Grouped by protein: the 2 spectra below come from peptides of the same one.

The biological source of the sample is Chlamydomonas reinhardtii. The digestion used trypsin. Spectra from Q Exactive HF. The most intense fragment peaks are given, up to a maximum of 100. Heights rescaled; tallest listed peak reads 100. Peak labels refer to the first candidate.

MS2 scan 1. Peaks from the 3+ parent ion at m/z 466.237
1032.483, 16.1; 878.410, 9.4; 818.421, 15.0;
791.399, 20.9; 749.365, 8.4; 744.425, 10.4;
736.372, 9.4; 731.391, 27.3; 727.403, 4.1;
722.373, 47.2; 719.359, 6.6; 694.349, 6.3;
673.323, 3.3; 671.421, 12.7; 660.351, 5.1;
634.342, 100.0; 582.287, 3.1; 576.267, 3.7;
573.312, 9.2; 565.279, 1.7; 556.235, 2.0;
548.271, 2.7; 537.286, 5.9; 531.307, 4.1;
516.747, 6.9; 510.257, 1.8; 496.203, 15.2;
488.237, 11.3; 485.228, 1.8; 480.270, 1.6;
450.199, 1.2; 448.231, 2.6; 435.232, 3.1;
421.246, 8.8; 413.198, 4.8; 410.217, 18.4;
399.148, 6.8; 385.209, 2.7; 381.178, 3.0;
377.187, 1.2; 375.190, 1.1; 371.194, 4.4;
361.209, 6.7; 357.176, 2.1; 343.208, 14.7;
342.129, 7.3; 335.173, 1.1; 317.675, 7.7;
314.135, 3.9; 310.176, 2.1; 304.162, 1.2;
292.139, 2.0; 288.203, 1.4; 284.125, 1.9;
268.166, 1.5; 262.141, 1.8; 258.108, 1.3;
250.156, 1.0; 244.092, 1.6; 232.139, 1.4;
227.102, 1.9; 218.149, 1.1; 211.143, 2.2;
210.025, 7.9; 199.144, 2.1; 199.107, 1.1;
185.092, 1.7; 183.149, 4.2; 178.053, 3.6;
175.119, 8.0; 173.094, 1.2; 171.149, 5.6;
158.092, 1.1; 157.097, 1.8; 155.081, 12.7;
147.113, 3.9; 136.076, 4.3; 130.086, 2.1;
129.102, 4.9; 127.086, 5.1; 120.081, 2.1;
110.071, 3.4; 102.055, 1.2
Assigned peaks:
175.12,y1 +R
343.21,y3 +PA
480.27,y4 +H
537.29,y5 +G
634.34,y6 +P
317.68,y6^2
749.37,y7 +D
375.19,y7^2
878.41,y8 +E
488.24,y9^2 +P
1032.48,y10 +G
516.75,y10^2
565.28,y11^2 +P
377.19,y11^3
155.08,b2 +GP
268.17,b3 +L
576.27,b12^2
158.09,y1-NH3
250.16,b3-H2O
127.09,a2
284.13,int(GPE)
292.14,int(PGH)
342.13,int(PED)
381.18,int(PGPE)
496.20,int(PGPED)
102.06,E immonium
110.07,H immonium
Likeliest peptide: GPLPGPEDPGHPAR (high, 99%)

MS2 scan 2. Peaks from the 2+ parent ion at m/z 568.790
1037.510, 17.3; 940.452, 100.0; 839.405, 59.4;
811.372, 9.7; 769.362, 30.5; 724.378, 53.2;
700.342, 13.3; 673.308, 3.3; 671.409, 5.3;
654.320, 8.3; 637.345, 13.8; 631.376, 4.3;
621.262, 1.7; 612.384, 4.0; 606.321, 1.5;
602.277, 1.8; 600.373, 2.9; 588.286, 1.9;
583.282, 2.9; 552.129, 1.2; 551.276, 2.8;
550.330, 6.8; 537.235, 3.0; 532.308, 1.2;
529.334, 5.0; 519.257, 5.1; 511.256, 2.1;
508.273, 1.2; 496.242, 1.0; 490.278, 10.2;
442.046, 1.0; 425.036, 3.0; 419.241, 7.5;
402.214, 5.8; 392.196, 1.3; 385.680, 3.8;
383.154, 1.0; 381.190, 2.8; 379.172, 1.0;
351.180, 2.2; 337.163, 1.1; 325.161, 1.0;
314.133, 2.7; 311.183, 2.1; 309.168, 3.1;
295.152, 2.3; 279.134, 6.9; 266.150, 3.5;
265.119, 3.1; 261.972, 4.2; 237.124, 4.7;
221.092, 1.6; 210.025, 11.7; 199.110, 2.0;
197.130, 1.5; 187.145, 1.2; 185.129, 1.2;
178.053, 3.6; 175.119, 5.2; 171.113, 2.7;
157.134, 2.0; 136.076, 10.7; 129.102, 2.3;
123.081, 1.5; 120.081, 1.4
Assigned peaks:
175.12,y1 +R
419.24,y3 +PF
490.28,y4 +A
637.35,y5 +F
724.38,y6 +S
839.41,y7 +D
940.45,y8 +T
1037.51,y9 +P
519.26,y9^2
197.13,b2 +VP
402.21,y3-NH3
171.11,int(PT-CO)
199.11,int(PT)
314.13,int(PTD)
120.08,F immonium
Likeliest peptide: VPTDSFAPFR (high, 99%)

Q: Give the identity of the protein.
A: Putative sphingomylinase (SM, Q0ZAI8).

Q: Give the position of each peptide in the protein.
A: VPTDSFAPFR (154-163), GPLPGPEDPGHPAR (384-397).

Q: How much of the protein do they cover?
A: 24 of 530 residues covered (5%).